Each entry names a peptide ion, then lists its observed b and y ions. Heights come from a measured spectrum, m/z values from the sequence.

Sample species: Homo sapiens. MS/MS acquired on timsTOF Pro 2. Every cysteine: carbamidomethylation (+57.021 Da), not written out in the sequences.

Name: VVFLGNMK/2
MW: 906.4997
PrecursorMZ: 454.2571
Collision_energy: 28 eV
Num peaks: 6
278.153 29 y2
392.196 38 y3
449.218 22 y4
562.302 52 y5
709.370 100 y6
808.439 60 y7

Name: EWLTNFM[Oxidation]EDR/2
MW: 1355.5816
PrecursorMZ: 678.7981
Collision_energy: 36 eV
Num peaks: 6
419.188 56 y3
566.224 57 y4
713.292 80 y5
827.335 100 y6
928.383 79 y7
1041.467 73 y8

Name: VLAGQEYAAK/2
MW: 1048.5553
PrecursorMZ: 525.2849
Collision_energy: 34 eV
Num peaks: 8
289.187 54 y3
452.250 35 y4
581.293 36 y5
709.352 47 y6
766.373 54 y7
832.420 6 b8
837.410 100 y8
950.494 60 y9

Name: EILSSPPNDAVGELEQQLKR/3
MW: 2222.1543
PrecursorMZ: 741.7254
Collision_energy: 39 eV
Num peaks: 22
243.134 23 b2
303.214 15 y2
356.218 35 b3
416.298 30 y3
443.250 17 b4
544.357 25 y4
635.859 22 y11^2+
672.415 18 y5
750.394 30 y13^2+
798.921 42 y14^2+
801.458 27 y6
838.430 36 b8
847.447 39 y15^2+
890.963 100 y16^2+
914.542 14 y7
934.479 87 y17^2+
991.021 36 y18^2+
1024.495 11 b10
1100.606 16 y9
1199.674 10 y10
1270.711 17 y11
1596.834 8 y14

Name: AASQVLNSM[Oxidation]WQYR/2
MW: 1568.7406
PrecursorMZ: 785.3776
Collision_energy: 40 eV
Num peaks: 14
230.114 65 b3
338.182 37 y2
358.172 47 b4
457.241 94 b5
466.241 63 y3
570.325 53 b6
652.320 57 y4
684.367 59 b7
771.400 54 b8
799.356 60 y5
886.388 44 y6
1000.431 19 y7
1113.515 82 y8
1212.583 100 y9

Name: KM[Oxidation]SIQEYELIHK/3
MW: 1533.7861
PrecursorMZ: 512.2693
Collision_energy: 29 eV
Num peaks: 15
276.138 52 b2
284.172 56 y2
302.660 61 b5^2+
367.181 40 b6^2+
476.254 53 b4
510.340 71 y4
513.234 47 b8^2+
604.312 91 b5
639.382 100 y5
703.853 37 y11^2+
733.355 44 b6
802.446 33 y6
896.418 20 b7
931.488 54 y7
1025.461 24 b8